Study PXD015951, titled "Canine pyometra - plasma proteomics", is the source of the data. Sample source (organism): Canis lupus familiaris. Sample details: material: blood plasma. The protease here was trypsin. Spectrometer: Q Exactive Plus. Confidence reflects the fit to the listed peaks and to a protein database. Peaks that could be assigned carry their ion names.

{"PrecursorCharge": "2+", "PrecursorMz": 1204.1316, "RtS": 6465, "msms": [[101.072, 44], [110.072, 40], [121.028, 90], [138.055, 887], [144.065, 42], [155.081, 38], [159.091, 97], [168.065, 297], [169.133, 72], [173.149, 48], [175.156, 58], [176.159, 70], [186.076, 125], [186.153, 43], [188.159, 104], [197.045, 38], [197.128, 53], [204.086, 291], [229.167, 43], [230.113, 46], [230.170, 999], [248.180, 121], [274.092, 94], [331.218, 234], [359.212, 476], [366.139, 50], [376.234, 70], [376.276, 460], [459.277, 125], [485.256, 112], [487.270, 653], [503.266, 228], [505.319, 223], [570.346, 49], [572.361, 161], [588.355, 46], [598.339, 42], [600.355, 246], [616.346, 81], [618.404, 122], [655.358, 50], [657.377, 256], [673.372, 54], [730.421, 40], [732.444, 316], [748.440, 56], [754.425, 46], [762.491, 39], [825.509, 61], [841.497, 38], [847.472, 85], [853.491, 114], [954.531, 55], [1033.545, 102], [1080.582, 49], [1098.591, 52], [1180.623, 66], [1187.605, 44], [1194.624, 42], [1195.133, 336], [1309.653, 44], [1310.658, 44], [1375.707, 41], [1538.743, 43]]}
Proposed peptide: no reliable match
Measured neutral mass: 2406.249 Da